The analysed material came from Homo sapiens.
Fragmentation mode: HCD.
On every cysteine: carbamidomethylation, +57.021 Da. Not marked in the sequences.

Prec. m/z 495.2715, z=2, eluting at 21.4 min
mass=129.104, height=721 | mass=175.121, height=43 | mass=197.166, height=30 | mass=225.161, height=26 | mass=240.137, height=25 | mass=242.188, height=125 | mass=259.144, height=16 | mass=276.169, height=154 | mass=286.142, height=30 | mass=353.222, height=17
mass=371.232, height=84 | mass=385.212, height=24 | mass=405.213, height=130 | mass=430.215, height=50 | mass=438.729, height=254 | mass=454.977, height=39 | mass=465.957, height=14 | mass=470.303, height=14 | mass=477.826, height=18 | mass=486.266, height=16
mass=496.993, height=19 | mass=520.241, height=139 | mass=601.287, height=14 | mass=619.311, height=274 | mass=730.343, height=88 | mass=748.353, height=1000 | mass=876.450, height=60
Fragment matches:
m/z 175.121: y1
m/z 276.169: y2
m/z 405.213: y3
m/z 520.241: y4
m/z 619.311: y5
m/z 748.353: y6
m/z 876.450: y7
m/z 438.729: y7 2+
m/z 242.188: b2
m/z 371.232: b3
m/z 470.303: b4
m/z 259.144: y2-NH3
m/z 730.343: y6-H2O
m/z 430.215: y7-NH3 2+
m/z 225.161: b2-NH3
m/z 353.222: b3-H2O
m/z 486.266: parent-H2O 2+
Candidate peptides:
* LKEVDETR 99%
Modifications: none
Theoretical neutral mass: 988.5189 Da
Mass error: +9.6 ppm
Explained intensity: 73%
From protein: Prefoldin subunit 2 (PFDN2, Q9UHV9)
Location: 61-68
Organism: Homo sapiens
Observed mass: 988.528 Da